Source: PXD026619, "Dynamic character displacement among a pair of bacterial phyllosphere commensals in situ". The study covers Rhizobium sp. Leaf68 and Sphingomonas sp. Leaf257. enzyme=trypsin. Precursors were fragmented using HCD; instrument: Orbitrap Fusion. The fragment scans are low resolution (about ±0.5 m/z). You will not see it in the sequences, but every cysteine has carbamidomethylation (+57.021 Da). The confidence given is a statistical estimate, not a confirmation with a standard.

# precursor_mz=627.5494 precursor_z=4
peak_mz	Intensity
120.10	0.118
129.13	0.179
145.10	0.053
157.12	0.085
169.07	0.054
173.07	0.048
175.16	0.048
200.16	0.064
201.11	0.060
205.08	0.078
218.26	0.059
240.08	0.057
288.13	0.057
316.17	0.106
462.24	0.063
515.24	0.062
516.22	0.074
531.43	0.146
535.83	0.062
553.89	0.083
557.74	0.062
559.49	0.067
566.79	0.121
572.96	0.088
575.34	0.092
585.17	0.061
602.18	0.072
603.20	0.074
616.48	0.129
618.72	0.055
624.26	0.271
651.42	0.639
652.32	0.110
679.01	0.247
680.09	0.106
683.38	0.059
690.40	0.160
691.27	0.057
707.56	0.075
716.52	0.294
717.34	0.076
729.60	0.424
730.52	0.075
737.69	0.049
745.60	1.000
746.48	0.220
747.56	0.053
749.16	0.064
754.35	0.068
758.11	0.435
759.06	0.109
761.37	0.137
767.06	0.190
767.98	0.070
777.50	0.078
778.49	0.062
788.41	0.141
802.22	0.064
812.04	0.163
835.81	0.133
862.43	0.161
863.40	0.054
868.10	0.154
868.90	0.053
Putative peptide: TMDAFRDHGTVAETLTADIDEAK, near certain
PTMs: none
Calculated mass: 2506.1646 Da
Mass error: +1.6 ppm
Share of listed intensity explained: 32%
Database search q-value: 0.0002
Neutral mass: 2506.168 Da
Residues whose order the peaks leave open: T1-D7, H8-T10, D20-E21, A22-K23
Marked peaks:
y_2: 218.26
y_4: 462.24
y_5: 575.34
y_6: 690.40
y_7: 761.37
y_8: 862.43
y_16(2+): 835.81
b_10(2+): 566.79
b_11(2+): 616.48
b_12(2+): 651.42
b_13(2+): 716.52
b_14(2+): 767.06
y_1-18: 129.13
y_2-18: 200.16
a_2: 205.08
imm(F): 120.10
y_6 13C: 691.27
y_8 13C: 863.40